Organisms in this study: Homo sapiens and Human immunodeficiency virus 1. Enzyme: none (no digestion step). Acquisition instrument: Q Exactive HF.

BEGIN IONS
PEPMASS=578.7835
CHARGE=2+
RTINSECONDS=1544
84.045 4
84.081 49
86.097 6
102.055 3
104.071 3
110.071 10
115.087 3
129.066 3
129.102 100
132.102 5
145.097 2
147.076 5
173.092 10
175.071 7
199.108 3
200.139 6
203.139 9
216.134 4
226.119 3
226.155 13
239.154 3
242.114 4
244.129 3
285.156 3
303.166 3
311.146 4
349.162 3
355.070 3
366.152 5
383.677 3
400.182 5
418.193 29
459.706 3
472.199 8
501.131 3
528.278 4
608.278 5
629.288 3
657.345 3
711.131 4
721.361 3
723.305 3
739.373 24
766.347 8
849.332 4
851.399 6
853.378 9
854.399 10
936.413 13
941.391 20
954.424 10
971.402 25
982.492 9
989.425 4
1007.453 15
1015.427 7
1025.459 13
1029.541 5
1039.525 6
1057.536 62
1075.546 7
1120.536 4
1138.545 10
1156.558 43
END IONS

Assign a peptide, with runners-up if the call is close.
  SSKDPNHSTAL (prob. 99%)

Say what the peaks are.
* 84.08 = Imm-K-NH3
* 86.10 = Imm-L/I
* 110.07 = Imm-H
* 132.10 = y1
* 147.08 = a2
* 175.07 = b2
* 203.14 = y2
* 285.16 = b3-H2O
* 303.17 = b3
* 349.16 = internal PNH
* 383.68 = b7++
* 400.18 = b4-H2O
* 418.19 = b4
* 528.28 = y5
* 608.28 = internal PNHSTA
* 629.29 = b6
* 721.36 = y7-H2O
* 739.37 = y7
* 766.35 = b7
* 853.38 = b8
* 854.40 = y8
* 936.41 = b9-H2O
* 954.42 = b9
* 982.49 = y9
* 1007.45 = b10-H2O
* 1025.46 = b10
* 1156.56 = prec

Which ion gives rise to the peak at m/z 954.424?
For m/z 954.424, the assignment is b9: the first 9 residues (SSKDPNHST), charge 1+.

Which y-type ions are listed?
y1, y2, y5, y7, y8 and y9.

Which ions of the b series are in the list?
b2, b3, b4, b6, b7, b8, b9 and b10.